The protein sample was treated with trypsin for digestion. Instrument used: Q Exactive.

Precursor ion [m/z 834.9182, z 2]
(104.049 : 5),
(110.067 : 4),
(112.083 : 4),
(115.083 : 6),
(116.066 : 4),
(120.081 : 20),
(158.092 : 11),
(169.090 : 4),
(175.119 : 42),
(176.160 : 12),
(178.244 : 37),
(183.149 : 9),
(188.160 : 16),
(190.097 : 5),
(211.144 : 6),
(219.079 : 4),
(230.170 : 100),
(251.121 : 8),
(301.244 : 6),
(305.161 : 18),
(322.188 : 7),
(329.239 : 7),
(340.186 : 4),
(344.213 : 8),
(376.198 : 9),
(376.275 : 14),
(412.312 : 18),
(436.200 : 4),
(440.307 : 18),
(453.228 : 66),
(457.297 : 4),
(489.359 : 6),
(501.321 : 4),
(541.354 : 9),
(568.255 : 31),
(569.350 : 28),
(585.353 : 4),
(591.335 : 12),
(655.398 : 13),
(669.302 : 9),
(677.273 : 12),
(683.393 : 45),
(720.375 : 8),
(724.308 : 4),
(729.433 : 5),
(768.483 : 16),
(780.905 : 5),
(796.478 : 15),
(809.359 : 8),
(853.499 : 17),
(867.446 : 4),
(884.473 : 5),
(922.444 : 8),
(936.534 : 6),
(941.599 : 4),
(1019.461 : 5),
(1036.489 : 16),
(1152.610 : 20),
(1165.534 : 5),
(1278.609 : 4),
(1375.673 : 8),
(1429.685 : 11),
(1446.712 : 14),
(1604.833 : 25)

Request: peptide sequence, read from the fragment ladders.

For the precursor at m/z 834.9182 in charge state 2+, the neutral mass is 1667.822 Da.

The y ions, taken from the C-terminus, build up from water plus a proton (19.018):
y1 175.119: +156.101 = R
y2 322.188: +147.069 = F
y3 453.228: +131.040 = M
y4 568.255: +115.027 = D
y5 669.302: +101.047 = T
Gap from the last y ion to MH+: 999.53 = a gap, left open

We read the b series from the N-terminus, starting from a proton (1.007):
b2 440.307: +439.300 = a mass that would fit L/I + P, after taking off the terminal +229.16
b3 569.350: +129.043 = E
b4 683.393: +114.043 = N
b5 796.478: +113.085 = L/I
b6 853.499: +57.021 = G

Across the two ladders, b 853.499 to the complement of y 669.302: 147.04 = M(+15.99)

The steps fix <gap 439.300>ENLGM(+15.99)TDMFR, where a mass stands for residues that they leave open. Any L could be I.

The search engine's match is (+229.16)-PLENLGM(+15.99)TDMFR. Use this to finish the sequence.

(+229.16)-PL accounts for the 439.300 gap (calc. 439.300).
Calculated mass 1667.821 Da; observed 1667.822 Da.

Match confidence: 0.99
Peak annotations: 120.08: F immonium, 158.09: y1-NH3, 175.12: y1, 230.17: whole tag, 305.16: y2-NH3, 322.19: y2, 412.31: a2, 436.20: y3-NH3, 440.31: b2, 453.23: y3, 541.35: a3, 568.26: y4, 569.35: b3, 655.40: a4, 669.30: y5, 683.39: b4, 768.48: a5, 796.48: b5, 809.36: y7-CH4SO, 853.50: b6, 922.44: y8-CH4SO, 936.53: b7-CH4SO, 1036.49: y9-CH4SO, 1152.61: b9-CH4SO, 1165.53: y10-CH4SO, 1278.61: y11-CH4SO